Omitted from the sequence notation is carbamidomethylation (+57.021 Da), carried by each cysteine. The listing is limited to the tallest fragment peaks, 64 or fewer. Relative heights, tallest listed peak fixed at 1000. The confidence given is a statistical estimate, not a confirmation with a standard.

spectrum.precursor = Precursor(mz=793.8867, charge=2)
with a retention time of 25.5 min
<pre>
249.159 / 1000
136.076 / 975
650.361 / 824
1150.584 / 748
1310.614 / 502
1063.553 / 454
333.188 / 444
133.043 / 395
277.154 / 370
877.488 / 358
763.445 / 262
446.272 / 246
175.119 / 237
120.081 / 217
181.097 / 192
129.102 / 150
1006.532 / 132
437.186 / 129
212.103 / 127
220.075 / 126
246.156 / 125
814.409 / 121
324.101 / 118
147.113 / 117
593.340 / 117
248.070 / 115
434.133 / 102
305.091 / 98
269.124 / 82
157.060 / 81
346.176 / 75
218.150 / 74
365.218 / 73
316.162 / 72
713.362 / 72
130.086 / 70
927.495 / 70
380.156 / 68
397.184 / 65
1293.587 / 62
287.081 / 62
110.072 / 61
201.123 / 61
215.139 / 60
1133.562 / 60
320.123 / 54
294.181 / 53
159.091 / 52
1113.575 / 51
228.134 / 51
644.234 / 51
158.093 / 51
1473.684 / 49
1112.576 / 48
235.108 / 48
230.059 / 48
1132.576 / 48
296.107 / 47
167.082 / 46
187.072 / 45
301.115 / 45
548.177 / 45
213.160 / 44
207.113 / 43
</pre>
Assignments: {"175.12": "y1 +R", "246.16": "y2 +A", "333.19": "y3 +S", "446.27": "y4 +I", "593.34": "y5 +F", "650.36": "y6 +G", "763.45": "y7 +L", "877.49": "y8 +N", "1006.53": "y9 +E", "1063.55": "y10 +G", "1150.58": "y11 +S", "1310.61": "y12 +C", "1473.68": "y13 +Y", "277.15": "b2 +IY", "437.19": "b3 +C", "158.09": "y1-NH3", "316.16": "y3-NH3", "1132.58": "y11-H2O", "1133.56": "y11-NH3", "1293.59": "y12-NH3", "249.16": "a2", "187.07": "int. GE", "201.12": "int. IS", "220.08": "int. CS-CO", "228.13": "int. NL", "230.06": "int. CS-H2O", "248.07": "int. CS", "287.08": "int. CSG-H2O", "296.11": "int. YC-CO", "301.12": "int. GEN", "305.09": "int. CSG", "324.10": "int. YC", "434.13": "int. CSGE", "120.08": "F immonium", "133.04": "C(cam) immonium", "136.08": "Y immonium"}
Possible peptides: {"IYCSGENLGFISAR": 0.99}
Mods: only the fixed ones | Formula: C69H107N19O22S | Calculated monoisotopic mass: 1585.7559 Da | Intensity explained: 81% | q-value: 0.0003 | Precursor neutral mass: 1585.759 Da | Order not shown by the fragments: none

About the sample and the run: The enzyme used for digestion was trypsin. Setup: Q Exactive, HCD.